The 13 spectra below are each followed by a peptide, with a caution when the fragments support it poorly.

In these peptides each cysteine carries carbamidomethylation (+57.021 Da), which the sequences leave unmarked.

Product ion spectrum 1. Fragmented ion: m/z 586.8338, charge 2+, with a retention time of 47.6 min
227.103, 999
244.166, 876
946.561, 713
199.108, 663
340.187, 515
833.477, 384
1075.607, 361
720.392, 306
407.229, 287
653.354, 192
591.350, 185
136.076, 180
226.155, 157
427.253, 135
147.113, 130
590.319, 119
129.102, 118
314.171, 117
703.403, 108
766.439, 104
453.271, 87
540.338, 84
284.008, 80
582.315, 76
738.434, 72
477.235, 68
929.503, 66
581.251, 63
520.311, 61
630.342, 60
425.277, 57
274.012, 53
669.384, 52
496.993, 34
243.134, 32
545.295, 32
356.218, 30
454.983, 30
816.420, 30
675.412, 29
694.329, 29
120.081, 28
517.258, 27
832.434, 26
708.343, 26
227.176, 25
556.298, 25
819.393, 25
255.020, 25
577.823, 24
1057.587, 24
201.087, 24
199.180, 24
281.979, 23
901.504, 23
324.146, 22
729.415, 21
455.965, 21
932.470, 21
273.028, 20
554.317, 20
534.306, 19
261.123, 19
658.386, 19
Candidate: PELLEALYPK
Confidence: 99%
Explained peaks: 227.103 b2; 244.166 y2; 946.561 y8; 199.108 a2; 340.187 b3; 833.477 y7; 1075.607 y9; 720.392 y6; 407.229 y3; 653.354 b6; 591.350 y5; 136.076 Y immonium; 226.155 y2-18; 427.253 LLEA internal; 147.113 y1; 129.102 y1-18; 314.171 LEA internal; 766.439 b7; 453.271 b4; 582.315 b5; 477.235 EALY internal; 929.503 b8; 520.311 y4; 425.277 a4; 243.134 EL internal; 356.218 ELL internal; 227.176 LL internal; 577.823 parent-18^2+; 1057.587 y9-18; 201.087 EA internal; 199.180 LL-28 internal; 901.504 a8; 554.317 a5; 261.123 YP internal

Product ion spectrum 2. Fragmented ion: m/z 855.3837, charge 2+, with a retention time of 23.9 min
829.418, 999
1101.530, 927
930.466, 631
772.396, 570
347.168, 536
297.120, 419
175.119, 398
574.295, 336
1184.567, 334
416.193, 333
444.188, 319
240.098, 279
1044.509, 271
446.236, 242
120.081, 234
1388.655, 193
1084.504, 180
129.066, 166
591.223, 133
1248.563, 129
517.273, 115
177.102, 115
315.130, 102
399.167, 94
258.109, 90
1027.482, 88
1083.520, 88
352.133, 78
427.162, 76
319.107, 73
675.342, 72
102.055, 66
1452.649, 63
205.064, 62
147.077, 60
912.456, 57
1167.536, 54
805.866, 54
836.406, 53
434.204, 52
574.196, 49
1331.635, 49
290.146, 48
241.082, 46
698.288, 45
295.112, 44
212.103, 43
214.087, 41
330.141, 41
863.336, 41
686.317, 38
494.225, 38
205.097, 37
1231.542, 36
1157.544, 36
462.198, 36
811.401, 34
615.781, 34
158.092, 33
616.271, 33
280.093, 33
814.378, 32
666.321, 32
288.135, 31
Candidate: EQGFM[Oxidation]GNTGPTGAVGDR
Confidence: 99%
Explained peaks: 829.418 y9; 1101.530 y12; 930.466 y10; 772.396 y8; 347.168 y3; 297.120 b3-18; 175.119 y1; 574.295 y6; 1184.567 y13-64; 444.188 b4-18; 240.098 b2-18; 1044.509 y11; 446.236 y4; 120.081 F immonium; 1388.655 y15-64; 1084.504 y12-17; 129.066 GA internal; 591.223 b5-18; 1248.563 y13; 517.273 y5; 177.102 GF-28 internal; 315.130 b3; 258.109 b2; 1027.482 y11-17; 1083.520 y12-18; 352.133 GFM[Oxidation] internal; 319.107 M[Oxidation]GN internal; 675.342 y7; 102.055 a1; 1452.649 y15; 205.064 M[Oxidation]G internal; 912.456 y10-18; 434.204 a4; 1331.635 y14-64; 290.146 y2; 241.082 b2-17; 295.112 FM[Oxidation] internal; 330.141 y3-17; 863.336 b8-18; 205.097 GF internal; 1231.542 y13-17; 462.198 b4; 811.401 y9-18; 615.781 y13-18^2+; 158.092 y1-17; 616.271 y13-17^2+

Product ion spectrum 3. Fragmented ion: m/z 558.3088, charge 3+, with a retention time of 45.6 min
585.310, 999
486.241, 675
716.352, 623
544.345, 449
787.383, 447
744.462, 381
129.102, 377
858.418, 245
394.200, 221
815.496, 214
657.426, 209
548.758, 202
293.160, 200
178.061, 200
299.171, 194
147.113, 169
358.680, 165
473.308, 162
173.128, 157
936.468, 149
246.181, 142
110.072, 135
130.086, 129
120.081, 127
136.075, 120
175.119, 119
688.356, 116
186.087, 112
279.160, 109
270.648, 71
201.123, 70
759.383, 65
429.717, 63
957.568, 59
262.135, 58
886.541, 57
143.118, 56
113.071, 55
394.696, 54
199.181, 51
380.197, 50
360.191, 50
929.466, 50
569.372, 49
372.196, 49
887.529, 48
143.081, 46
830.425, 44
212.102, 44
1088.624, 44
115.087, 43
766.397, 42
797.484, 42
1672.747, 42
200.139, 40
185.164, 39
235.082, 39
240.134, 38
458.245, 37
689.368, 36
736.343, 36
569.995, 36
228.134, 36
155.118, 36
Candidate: RSQNVMAAASIANIVK
Confidence: 99%
Explained peaks: 585.310 b5; 486.241 b4; 716.352 b6; 544.345 y5; 787.383 b7; 744.462 y7; 129.102 y1-18; 858.418 b8; 394.200 b7^2+; 815.496 y8; 657.426 y6; 293.160 b5^2+; 299.171 IAN internal; 147.113 y1; 358.680 b6^2+; 473.308 y4; 173.128 SI-28 internal; 246.181 y2; 130.086 y1-17; 688.356 a6; 186.087 AN internal; 201.123 SI internal; 429.717 b8^2+; 957.568 y10; 886.541 y9; 929.466 b9; 372.196 b3; 143.081 AA internal; 830.425 a8; 1088.624 y11; 115.087 AA-28 internal; 797.484 y8-18; 200.139 NI-28 internal; 458.245 a4; 228.134 NI internal

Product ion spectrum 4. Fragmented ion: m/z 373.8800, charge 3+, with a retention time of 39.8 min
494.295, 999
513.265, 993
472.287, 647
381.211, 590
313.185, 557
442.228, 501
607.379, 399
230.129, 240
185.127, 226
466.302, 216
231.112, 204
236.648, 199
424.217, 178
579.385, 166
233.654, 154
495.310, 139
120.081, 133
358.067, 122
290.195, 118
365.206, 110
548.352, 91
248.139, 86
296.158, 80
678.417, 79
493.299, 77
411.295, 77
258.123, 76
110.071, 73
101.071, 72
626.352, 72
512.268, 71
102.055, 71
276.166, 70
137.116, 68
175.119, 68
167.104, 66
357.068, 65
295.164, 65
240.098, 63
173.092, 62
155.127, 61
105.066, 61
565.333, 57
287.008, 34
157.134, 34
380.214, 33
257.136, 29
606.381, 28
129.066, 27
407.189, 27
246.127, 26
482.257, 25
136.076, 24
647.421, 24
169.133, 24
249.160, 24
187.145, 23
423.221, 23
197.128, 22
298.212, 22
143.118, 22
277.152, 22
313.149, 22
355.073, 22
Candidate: [Carbamyl]-RLEALAFTR
Confidence: 45%
Explained peaks: 120.081 F immonium; 248.139 b4-18^2+; 626.352 b5; 102.055 E immonium; 276.166 y2; 175.119 y1

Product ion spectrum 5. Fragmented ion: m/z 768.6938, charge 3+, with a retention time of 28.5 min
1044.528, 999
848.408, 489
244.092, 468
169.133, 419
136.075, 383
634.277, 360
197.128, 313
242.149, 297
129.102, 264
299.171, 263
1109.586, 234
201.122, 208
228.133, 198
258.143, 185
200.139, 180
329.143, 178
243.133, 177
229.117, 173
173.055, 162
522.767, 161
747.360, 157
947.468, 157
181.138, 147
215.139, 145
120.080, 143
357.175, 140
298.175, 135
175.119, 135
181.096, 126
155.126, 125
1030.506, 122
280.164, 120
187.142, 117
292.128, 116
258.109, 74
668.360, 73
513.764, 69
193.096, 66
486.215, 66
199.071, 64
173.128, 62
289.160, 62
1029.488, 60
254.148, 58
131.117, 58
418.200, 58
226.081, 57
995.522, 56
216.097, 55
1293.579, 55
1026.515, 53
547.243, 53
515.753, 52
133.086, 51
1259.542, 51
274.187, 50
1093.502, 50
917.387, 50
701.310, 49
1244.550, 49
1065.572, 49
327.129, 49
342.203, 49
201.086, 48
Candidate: DGALESQDTENVPVTLSEENR as its M+1 isotope
Confidence: 90%
Explained peaks: 1044.528 y9; 848.408 y7; 244.092 b3; 169.133 VP-28 internal; 634.277 y5; 197.128 VP internal; 242.149 GAL internal; 201.122 VT internal; 243.133 LE internal; 173.055 b2; 522.767 y9^2+; 747.360 y6; 947.468 y8; 215.139 TL internal; 357.175 b4; 298.175 PVT internal; 175.119 y1; 280.164 PVT-18 internal; 187.142 TL-28 internal; 513.764 y9-18^2+; 486.215 b5; 173.128 VT-28 internal; 289.160 y2; 418.200 y3; 226.081 b3-18; 216.097 a3; 1026.515 y9-18; 547.243 y4; 1259.542 b12; 917.387 b9; 701.310 b7

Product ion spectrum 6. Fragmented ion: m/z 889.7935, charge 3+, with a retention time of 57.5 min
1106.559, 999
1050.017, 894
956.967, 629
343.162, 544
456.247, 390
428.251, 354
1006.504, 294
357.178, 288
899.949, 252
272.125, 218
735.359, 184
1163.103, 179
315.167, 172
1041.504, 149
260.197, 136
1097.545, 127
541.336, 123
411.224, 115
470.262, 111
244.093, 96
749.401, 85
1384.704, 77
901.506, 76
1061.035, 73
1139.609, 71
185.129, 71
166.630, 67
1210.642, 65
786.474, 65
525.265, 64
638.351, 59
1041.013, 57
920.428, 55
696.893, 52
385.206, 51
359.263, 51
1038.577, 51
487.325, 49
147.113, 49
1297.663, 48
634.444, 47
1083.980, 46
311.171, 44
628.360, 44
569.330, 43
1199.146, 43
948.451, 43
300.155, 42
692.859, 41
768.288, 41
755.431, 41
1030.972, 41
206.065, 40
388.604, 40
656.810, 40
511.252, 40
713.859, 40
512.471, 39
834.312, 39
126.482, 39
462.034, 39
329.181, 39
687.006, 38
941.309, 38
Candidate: VGDAILSVNGEDLSSATHDEAVQVLK
Confidence: 99%
Explained peaks: 1106.559 y21^2+; 1050.017 y20^2+; 956.967 y18^2+; 343.162 b4; 456.247 b5; 428.251 a5; 1006.504 y19^2+; 357.178 GDAI internal; 899.949 y17^2+; 272.125 b3; 1163.103 y22^2+; 315.167 a4; 260.197 y2; 1097.545 y21-18^2+; 541.336 a6; 244.093 GDA internal; 749.401 y14^2+; 1384.704 y13; 901.506 y8; 1139.609 y10; 185.129 AI internal; 1210.642 y11; 786.474 y7; 638.351 b7-18; 1041.013 y20-18^2+; 359.263 y3; 487.325 y4; 147.113 y1; 569.330 b6; 948.451 y18-17^2+; 300.155 DAI internal; 692.859 y13^2+; 755.431 b8

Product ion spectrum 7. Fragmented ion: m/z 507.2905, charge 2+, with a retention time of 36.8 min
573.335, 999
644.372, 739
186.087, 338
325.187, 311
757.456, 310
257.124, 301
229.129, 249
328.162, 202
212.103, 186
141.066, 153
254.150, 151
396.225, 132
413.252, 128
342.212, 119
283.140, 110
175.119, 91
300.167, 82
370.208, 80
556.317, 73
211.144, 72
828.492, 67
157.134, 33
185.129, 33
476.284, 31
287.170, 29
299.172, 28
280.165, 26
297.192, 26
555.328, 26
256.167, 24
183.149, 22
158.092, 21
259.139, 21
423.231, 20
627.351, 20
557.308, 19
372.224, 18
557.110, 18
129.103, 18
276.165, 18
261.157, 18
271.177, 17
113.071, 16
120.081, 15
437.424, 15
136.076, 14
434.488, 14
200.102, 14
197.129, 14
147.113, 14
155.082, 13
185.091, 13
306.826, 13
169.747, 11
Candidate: GGAALAPSLTR
Confidence: 99%
Explained peaks: 573.335 y5; 644.372 y6; 186.087 b3; 757.456 y7; 257.124 b4; 229.129 a4; 342.212 a5; 175.119 y1; 370.208 b5; 828.492 y8; 157.134 AL-28 internal; 185.129 AL internal; 476.284 y4; 287.170 y5^2+; 555.328 y5-18; 256.167 AAL internal; 158.092 a3; 259.139 y2-17; 423.231 b6-18; 627.351 y6-17; 372.224 y3-17; 276.165 y2; 200.102 GAA internal; 185.091 PS internal

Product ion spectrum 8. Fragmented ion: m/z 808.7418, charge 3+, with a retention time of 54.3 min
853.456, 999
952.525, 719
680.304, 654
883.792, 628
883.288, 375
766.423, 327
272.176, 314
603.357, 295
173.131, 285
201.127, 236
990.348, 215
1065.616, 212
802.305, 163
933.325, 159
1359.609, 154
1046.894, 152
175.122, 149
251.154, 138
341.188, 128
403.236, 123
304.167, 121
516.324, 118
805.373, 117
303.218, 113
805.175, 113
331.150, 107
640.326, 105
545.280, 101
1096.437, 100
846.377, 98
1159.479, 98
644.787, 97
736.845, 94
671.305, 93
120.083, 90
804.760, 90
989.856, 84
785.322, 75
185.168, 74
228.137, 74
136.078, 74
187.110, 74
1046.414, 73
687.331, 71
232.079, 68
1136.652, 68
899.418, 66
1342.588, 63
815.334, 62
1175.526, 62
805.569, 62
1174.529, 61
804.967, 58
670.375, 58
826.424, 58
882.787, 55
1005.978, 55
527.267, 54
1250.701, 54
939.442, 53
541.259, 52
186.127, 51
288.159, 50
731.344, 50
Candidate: TVSAWDADAQ[Deamidated]KNALVSYSLVER
Confidence: 60%
Competing matches: TVSAWDADAQKNALVSYSLVER as its M+1 isotope (prob. 25%); TVSAWDADAQKN[Deamidated]ALVSYSLVER (prob. 10%)
Explained peaks (first sequence): 853.456 y7; 952.525 y8; 766.423 y6; 603.357 y5; 173.131 a2; 201.127 b2; 1065.616 y9; 175.122 y1; 341.188 b4-18; 403.236 y3; 304.167 y2; 516.324 y4; 545.280 b5; 846.377 b8; 136.078 Y immonium; 187.110 VS internal; 1136.652 y10; 527.267 b5-18; 1250.701 y11; 288.159 b3; 731.344 b7

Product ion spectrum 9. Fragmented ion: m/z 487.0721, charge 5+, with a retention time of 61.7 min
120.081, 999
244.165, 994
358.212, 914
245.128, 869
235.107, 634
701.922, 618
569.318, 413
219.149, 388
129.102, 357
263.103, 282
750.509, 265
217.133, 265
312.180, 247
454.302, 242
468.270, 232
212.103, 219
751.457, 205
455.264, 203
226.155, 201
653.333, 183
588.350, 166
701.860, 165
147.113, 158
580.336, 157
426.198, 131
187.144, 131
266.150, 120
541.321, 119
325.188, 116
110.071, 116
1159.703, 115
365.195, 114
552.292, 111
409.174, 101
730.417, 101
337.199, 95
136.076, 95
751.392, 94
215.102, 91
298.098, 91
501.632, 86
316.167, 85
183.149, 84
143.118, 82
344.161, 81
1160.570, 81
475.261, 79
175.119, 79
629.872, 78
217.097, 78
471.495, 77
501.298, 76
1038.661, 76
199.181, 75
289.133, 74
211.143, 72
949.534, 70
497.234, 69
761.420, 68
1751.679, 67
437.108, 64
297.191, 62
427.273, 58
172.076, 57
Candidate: PFLPNVDFVGGLHCKPAKPLPK
Confidence: 90%
Explained peaks: 120.081 F immonium; 244.165 y2; 358.212 b3; 245.128 b2; 235.107 DF-28 internal; 129.102 y1-18; 263.103 DF internal; 217.133 a2; 454.302 y4; 468.270 y13^3+; 212.103 PN internal; 455.264 b4; 226.155 y2-18; 147.113 y1; 426.198 PNVD internal; 325.188 LPN internal; 110.071 H immonium; 365.195 GGLH internal; 215.102 VD internal; 298.098 HC internal; 501.632 y14^3+ 13C; 183.149 LP-28 internal; 501.298 y14^3+; 289.133 CK internal; 211.143 LP internal; 297.191 KPA internal; 427.273 a4

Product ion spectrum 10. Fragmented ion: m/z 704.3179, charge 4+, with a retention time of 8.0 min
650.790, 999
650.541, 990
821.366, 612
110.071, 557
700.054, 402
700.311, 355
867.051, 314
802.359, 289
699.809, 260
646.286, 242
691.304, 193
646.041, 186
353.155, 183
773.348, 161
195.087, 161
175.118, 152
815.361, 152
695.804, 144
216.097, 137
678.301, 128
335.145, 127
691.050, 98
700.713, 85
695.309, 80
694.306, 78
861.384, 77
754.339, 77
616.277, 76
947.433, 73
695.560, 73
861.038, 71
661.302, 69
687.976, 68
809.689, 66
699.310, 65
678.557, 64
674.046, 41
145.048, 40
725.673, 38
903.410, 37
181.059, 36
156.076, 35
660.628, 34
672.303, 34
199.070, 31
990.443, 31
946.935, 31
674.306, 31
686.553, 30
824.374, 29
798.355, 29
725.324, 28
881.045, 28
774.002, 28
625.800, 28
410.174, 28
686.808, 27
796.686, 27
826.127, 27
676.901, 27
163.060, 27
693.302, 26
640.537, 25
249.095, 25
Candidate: SQHGSGSGHSSGYGQHGSRSGQSSRGER
Confidence: 90%
Explained peaks: 650.790 y26^4+ 13C; 650.541 y26^4+; 821.366 y25^3+; 110.071 H immonium; 700.054 parent-17^4+; 700.311 parent-17^4+ 13C; 867.051 y26^3+; 802.359 y24^3+; 699.809 parent-18^4+; 353.155 b3; 773.348 y23^3+; 195.087 HG internal; 175.118 y1; 216.097 b2; 335.145 b3-18; 754.339 y22^3+; 616.277 y25^4+; 903.410 y17^2+; 660.628 y19^3+; 199.070 b2-17; 990.443 y19^2+; 946.935 y18^2+; 725.324 y21^3+; 410.174 b4

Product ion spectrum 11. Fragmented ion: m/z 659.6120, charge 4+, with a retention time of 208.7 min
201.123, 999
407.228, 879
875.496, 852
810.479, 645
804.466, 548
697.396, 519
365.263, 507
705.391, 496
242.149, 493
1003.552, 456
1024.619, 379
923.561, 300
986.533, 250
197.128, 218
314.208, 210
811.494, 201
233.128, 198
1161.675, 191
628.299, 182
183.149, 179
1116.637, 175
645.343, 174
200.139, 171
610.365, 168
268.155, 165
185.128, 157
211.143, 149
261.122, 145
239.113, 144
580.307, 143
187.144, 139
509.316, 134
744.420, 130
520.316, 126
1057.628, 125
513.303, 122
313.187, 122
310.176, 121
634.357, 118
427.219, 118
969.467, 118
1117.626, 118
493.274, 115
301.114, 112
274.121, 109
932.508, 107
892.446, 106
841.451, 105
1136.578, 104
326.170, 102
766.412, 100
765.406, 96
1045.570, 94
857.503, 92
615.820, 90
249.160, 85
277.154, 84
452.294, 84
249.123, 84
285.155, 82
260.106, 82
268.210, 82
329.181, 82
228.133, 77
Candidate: [Acetyl]-WQLNAHRDKKSLLQAVANLPYK
Confidence: 90%
Explained peaks: 407.228 y3; 875.496 y8; 804.466 y7; 705.391 y6; 242.149 AVA internal; 1003.552 y9; 986.533 y9-17; 314.208 SLL internal; 1116.637 y10; 520.316 y4; 313.187 LQA internal; 310.176 y2; 634.357 y5; 285.155 VAN internal

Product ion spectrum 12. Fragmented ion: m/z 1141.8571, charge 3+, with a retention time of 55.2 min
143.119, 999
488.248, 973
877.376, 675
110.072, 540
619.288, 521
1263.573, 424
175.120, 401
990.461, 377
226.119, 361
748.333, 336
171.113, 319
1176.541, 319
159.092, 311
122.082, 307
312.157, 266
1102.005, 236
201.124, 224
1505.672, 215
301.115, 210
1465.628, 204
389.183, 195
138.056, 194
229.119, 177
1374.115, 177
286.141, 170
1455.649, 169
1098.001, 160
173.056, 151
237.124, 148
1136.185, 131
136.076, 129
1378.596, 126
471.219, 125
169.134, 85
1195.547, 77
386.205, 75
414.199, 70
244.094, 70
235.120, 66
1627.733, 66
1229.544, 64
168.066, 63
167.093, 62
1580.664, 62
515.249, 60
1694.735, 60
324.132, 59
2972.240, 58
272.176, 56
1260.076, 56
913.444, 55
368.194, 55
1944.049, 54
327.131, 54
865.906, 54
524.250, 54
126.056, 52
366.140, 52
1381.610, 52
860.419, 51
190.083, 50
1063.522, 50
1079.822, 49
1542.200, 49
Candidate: GLDGATYDLEGHPQYLLDSN[Deamidated]SWIEEMPSER
Confidence: 99%
Explained peaks: 143.119 a2; 488.248 y4; 877.376 y7; 110.072 H immonium; 619.288 y5; 1263.573 y10; 175.120 y1; 990.461 y8; 226.119 PQ internal; 748.333 y6; 171.113 b2; 1176.541 y9; 159.092 W immonium; 201.124 LD-28 internal; 1505.672 y25^2+; 1465.628 y12; 389.183 PQY internal; 229.119 LD internal; 286.141 b3; 1098.001 y18^2+; 173.056 DG internal; 1136.185 parent-17^3+; 136.076 Y immonium; 1378.596 y11; 471.219 y4-17; 386.205 a5; 414.199 b5; 244.094 DGA internal; 235.120 HP internal; 1229.544 b12; 1580.664 y13; 515.249 b6; 324.132 EGH internal; 913.444 b17-18^2+; 865.906 b16^2+

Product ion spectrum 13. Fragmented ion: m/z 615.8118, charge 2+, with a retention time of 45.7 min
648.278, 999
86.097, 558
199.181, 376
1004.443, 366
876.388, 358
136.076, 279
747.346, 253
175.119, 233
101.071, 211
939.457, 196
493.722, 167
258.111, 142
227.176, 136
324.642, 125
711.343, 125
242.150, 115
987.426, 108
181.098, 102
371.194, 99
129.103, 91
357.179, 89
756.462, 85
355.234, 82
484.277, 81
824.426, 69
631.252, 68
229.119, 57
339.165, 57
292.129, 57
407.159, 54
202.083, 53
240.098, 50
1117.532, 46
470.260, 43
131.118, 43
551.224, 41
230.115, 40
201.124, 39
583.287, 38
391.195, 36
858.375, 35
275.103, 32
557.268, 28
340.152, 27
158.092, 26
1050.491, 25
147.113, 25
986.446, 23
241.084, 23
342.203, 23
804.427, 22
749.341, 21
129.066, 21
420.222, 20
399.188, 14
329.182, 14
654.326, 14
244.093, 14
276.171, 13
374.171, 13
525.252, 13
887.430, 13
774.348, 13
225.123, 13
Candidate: ILQEVPCTDR
Confidence: 99%
Explained peaks: 648.278 y5; 86.097 L/I immonium; 199.181 a2; 1004.443 y8; 876.388 y7; 747.346 y6; 175.119 y1; 101.071 Q immonium; 493.722 y8-18^2+; 258.111 QE internal; 227.176 b2; 324.642 y5^2+; 242.150 LQ internal; 987.426 y8-17; 371.194 LQE internal; 357.179 QEV internal; 355.234 b3; 484.277 b4; 631.252 y5-17; 229.119 EV internal; 339.165 QEV-18 internal; 240.098 QE-18 internal; 1117.532 y9; 470.260 LQEV internal; 551.224 y4; 230.115 QE-28 internal; 201.124 EV-28 internal; 391.195 y3; 858.375 y7-18; 158.092 y1-17; 986.446 y8-18

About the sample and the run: organism=Homo sapiens. Acquired with HCD fragmentation.